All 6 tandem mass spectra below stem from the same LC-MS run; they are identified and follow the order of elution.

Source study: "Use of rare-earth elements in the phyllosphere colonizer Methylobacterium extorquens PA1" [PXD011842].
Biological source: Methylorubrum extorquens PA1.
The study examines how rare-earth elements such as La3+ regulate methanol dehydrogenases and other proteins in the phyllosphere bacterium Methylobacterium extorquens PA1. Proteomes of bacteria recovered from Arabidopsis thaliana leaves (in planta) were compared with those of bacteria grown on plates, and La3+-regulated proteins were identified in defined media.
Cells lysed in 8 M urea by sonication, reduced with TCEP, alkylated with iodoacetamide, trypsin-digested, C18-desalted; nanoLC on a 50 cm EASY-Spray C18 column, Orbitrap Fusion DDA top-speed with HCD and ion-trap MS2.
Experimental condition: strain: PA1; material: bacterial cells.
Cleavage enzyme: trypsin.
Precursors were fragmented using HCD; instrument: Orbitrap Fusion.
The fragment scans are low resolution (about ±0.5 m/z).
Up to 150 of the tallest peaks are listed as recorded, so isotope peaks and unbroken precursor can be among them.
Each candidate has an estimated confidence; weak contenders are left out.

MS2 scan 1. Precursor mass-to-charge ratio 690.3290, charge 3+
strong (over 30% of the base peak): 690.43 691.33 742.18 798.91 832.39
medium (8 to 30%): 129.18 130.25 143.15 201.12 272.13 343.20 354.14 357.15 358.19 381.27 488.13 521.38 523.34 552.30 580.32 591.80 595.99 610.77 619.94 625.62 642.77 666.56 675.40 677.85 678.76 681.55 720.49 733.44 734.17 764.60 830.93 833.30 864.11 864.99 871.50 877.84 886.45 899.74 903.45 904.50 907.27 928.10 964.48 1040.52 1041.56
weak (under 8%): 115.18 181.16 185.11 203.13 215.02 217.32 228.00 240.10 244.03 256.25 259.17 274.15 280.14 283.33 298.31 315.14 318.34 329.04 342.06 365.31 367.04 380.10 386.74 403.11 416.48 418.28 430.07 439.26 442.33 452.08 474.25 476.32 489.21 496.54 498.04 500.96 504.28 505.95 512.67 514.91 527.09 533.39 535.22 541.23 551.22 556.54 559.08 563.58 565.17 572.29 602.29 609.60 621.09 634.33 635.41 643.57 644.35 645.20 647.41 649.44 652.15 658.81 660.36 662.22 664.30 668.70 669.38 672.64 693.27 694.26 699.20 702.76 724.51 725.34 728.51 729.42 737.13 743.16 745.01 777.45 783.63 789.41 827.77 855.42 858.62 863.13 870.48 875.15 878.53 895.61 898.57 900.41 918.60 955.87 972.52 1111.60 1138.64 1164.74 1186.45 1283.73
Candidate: AAEAMIQATAAHAPSDDAATR (confidence 0.99)
Modified residues: none
Calculated monoisotopic mass: 2067.9644 Da
Mass error: +0.4 ppm
Share of listed intensity explained: 23%
Backbone bonds with an ion: 13 of 20
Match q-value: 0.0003
Measured neutral mass: 2067.965 Da
Peak annotations:
143.15: b2
259.17: y2-17
272.13: b3
343.20: b4
418.28: y4
474.25: b5
533.39: y5
556.54: y11^2
591.80: y12^2
677.85: y14^2
742.18: y15^2
789.41: y16-18^2
832.39: y8
833.30: y8 isotope
864.11: y17^2
886.45: y9-17
899.74: y18^2
903.45: y9
904.50: y9 isotope
1040.52: y10
1041.56: y10 isotope
1111.60: y11

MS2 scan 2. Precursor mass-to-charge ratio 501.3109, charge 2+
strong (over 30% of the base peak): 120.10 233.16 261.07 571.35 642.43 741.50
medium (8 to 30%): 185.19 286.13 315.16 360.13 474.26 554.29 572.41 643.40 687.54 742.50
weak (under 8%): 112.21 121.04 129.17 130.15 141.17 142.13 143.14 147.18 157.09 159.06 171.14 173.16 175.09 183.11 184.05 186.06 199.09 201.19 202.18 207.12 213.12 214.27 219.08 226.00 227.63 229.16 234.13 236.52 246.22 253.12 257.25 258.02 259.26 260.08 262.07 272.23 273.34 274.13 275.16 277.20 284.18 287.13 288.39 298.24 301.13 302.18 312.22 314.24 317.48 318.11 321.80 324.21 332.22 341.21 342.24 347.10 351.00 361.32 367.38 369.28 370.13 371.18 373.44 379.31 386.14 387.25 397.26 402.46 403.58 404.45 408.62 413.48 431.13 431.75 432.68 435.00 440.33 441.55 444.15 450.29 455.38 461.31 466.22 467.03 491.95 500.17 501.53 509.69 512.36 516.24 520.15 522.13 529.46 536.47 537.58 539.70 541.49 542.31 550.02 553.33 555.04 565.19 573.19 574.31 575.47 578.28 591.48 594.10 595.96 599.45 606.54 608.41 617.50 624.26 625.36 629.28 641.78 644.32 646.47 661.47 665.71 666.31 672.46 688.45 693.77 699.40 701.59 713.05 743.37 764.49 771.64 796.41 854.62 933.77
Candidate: FLVAPSLVR (confidence 0.99)
Modified residues: none
Calculated monoisotopic mass: 1000.6070 Da
Mass error: +0.3 ppm
Share of listed intensity explained: 68%
Backbone bonds with an ion: 6 of 8
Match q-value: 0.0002
Measured neutral mass: 1000.607 Da
Peak annotations:
175.09: y1
233.16: a2
261.07: b2
286.13: y5^2
321.80: y6^2
360.13: b3
361.32: b3 isotope
369.28: y3-18
370.13: y3-18 isotope
431.13: b4
474.26: y4
553.33: y5-18
554.29: y5-17
571.35: y5
572.41: y5 isotope
624.26: y6-18
625.36: y6-17
642.43: y6
643.40: y6 isotope
741.50: y7
742.50: y7 isotope
854.62: y8

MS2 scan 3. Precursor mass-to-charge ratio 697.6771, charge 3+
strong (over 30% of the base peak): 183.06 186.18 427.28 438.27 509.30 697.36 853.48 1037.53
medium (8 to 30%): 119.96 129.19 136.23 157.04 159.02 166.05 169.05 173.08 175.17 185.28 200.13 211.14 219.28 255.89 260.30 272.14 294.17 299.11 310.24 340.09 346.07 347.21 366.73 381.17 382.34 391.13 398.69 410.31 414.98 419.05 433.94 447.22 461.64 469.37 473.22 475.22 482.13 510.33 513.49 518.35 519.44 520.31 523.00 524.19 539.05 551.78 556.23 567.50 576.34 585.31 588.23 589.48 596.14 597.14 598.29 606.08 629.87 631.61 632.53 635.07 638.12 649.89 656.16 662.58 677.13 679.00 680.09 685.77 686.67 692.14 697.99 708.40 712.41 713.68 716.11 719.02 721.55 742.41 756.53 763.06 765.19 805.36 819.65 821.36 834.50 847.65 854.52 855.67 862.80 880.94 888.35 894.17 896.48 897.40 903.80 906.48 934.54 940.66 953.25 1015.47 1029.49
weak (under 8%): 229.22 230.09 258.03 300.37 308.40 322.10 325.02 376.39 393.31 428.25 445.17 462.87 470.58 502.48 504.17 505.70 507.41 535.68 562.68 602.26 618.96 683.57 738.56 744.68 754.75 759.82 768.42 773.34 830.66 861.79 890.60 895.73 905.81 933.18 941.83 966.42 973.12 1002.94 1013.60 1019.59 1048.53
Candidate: AQPIVQASSGDPSPSAEFFR (confidence 0.99)
Modified residues: none
Calculated monoisotopic mass: 2090.0069 Da
Mass error: +1.2 ppm
Share of listed intensity explained: 23%
Backbone bonds with an ion: 10 of 19
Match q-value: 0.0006
Measured neutral mass: 2090.009 Da
Peak annotations:
175.17: y1
183.06: b2-17
200.13: b2
393.31: b4-17
410.31: b4
427.28: y7^2
469.37: y3
509.30: b5
510.33: b5 isotope
576.34: b12^2
598.29: y4
708.40: b7
853.48: y7
854.52: y7 isotope
1019.59: y9-18
1037.53: y9

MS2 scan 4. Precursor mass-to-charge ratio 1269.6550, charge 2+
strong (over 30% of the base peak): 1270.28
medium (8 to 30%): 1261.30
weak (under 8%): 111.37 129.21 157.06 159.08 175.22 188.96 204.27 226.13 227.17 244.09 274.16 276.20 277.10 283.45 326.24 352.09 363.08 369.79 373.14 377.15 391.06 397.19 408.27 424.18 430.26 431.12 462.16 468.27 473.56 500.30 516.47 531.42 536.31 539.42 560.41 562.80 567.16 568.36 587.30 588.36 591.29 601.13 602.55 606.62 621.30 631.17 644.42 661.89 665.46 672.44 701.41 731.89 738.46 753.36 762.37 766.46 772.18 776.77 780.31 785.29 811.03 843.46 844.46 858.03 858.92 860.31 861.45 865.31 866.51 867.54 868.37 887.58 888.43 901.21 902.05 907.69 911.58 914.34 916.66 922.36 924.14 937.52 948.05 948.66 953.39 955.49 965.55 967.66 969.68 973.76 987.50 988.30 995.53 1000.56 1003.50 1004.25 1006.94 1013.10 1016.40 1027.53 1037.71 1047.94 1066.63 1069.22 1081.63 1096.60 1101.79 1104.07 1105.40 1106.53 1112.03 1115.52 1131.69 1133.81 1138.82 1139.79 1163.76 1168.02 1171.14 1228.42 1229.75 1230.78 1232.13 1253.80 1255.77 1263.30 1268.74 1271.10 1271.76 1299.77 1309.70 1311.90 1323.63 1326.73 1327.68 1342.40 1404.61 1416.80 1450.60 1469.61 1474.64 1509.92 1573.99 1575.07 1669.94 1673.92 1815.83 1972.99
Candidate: SVSEYGDKVSAADKGAIESAITALR (confidence 0.90)
Modified residues: none
Calculated monoisotopic mass: 2537.2973 Da
Mass error: -0.7 ppm
Share of listed intensity explained: 9%
Backbone bonds with an ion: 10 of 24
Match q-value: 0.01
Protein's organism: Methylorubrum extorquens
Measured neutral mass: 2537.295 Da
Peak annotations:
157.06: y1-18
159.08: a2
175.22: y1
274.16: b3
644.42: y6
738.46: b7
843.46: y8-17
844.46: y8-17 isotope
860.31: y8
901.21: y18^2
937.52: a9
965.55: b9
973.76: y9
1101.79: y11
1106.53: b11-17
1229.75: y12
1309.70: b13
1326.73: y13-18
1327.68: y13-18 isotope
1573.99: y16
1972.99: y20

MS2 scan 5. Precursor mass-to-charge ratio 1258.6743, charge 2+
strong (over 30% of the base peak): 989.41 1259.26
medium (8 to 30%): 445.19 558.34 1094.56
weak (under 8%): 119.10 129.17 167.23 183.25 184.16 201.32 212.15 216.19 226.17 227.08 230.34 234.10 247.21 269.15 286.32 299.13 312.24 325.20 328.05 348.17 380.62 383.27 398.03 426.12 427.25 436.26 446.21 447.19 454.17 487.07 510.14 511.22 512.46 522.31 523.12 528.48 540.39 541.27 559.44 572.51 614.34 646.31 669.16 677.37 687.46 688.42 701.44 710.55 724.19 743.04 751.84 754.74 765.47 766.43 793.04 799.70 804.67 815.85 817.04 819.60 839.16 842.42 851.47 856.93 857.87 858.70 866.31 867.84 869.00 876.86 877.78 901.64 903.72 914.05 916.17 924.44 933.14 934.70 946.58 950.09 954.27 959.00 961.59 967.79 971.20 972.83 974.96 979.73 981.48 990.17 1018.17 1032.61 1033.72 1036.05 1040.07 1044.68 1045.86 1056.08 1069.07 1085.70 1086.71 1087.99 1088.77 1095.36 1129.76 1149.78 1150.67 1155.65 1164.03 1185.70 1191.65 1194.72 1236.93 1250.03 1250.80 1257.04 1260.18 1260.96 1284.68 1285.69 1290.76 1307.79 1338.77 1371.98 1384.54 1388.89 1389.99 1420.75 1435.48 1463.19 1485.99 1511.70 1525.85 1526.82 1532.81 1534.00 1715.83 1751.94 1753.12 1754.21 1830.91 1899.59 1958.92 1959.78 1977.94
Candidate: VTEPLPQPEHGVTVVFVELPNSK (confidence 0.99)
Modified residues: none
Calculated monoisotopic mass: 2515.3322 Da
Mass error: +0.7 ppm
Share of listed intensity explained: 33%
Backbone bonds with an ion: 15 of 22
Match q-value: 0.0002
Protein's organism: Methylorubrum extorquens
Measured neutral mass: 2515.334 Da
Peak annotations:
129.17: y1-18
183.25: b2-18
201.32: b2
216.19: y2-18
234.10: y2
312.24: b3-18
348.17: y3
427.25: b4
445.19: y4
446.21: y4 isotope
522.31: b5-18
541.27: y5-17
558.34: y5
559.44: y5 isotope
687.46: y6
688.42: y6 isotope
765.47: b7
766.43: b7 isotope
876.86: y16^2
989.41: y18^2
1032.61: y9
1033.72: y9 isotope
1094.56: y20^2
1185.70: b11
1250.03: prec-18^2
1284.68: b12
1285.69: b12 isotope
1388.89: y13
1389.99: y13 isotope
1525.85: y14
1526.82: y14 isotope
1751.94: y16

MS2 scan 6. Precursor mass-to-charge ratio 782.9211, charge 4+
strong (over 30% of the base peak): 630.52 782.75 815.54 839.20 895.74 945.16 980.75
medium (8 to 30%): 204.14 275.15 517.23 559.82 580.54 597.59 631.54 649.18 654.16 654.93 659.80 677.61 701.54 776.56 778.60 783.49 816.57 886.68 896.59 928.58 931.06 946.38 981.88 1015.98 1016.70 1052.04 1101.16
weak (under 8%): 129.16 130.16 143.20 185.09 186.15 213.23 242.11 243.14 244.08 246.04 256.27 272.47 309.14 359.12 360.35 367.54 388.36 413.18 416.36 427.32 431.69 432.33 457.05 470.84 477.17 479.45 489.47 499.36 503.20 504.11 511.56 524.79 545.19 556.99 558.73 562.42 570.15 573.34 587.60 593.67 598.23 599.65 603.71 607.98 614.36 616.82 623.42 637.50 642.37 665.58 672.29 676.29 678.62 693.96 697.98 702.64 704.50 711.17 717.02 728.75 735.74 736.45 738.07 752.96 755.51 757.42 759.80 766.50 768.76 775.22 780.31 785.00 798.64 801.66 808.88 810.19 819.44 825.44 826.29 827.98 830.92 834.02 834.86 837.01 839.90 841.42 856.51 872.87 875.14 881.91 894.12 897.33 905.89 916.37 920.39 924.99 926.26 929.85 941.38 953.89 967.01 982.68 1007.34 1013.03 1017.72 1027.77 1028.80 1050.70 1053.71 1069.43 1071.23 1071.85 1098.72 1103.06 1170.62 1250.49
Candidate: MNIPVFHDDQHGTAIIVAAAVLNALELAGK (confidence 0.99)
Modified residues: none
Calculated monoisotopic mass: 3127.6488 Da
Mass error: +2.1 ppm
Share of listed intensity explained: 44%
Backbone bonds with an ion: 16 of 29
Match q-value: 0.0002
Protein's organism: Methylorubrum extorquens
Measured neutral mass: 3127.655 Da
Peak annotations:
204.14: y2
246.04: b2
275.15: y3
359.12: b3
388.36: y4
517.23: y5
559.82: b15^3
597.59: b16^3
630.52: y6
631.54: y6 isotope
654.16: b18^3
701.54: y7
702.64: y7 isotope
778.60: prec-18^4
815.54: y8
816.57: y8 isotope
839.20: b15^2
886.68: b16-18^2
895.74: b16^2
928.58: y9
945.16: b17^2
980.75: b18^2
1015.98: b19^2
1069.43: b9
1098.72: y11
1101.16: b21^2